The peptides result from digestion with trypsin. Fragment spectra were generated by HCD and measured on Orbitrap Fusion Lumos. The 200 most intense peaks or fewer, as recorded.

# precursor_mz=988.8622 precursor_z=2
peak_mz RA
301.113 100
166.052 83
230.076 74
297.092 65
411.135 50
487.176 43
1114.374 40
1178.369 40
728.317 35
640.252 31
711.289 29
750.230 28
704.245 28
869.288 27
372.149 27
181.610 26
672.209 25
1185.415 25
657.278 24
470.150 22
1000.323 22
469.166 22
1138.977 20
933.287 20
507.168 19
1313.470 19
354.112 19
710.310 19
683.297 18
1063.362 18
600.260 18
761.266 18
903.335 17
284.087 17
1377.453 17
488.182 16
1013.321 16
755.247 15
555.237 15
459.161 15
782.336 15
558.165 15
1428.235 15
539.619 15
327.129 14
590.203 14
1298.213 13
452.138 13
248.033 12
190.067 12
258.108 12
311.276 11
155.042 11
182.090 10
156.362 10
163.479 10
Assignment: NDAADLGAAGGMGGM(+31.99)GGMGGMM(+15.99) [55%]; NDAADLGAAGGMGGMGGM(+31.99)GGMM(+15.99) [30%]; something else [15%]
Ions assigned, taking the likeliest candidate: 301.113 b3, 166.052 y1, 230.076 b2, 297.092 y2, 411.135 y4, 487.176 b5, 1114.374 y13-CH4SO, 1178.369 y13, 728.317 b8, 640.252 b7-NH3, 711.289 b8-NH3, 869.288 y10-CH4SO, 372.149 b4, 1185.415 y14-CH4SO, 657.278 b7, 470.150 b5-NH3, 1000.323 y11-CH4SO, 469.166 b5-H2O, 933.287 y10, 1313.470 y16-CH4SO, 354.112 y3, 710.310 b8-H2O, 600.260 b6, 284.087 b3-NH3, 1377.453 y16, 488.182 b5 isotope, 755.247 y8-CH4SO, 258.108 DAA internal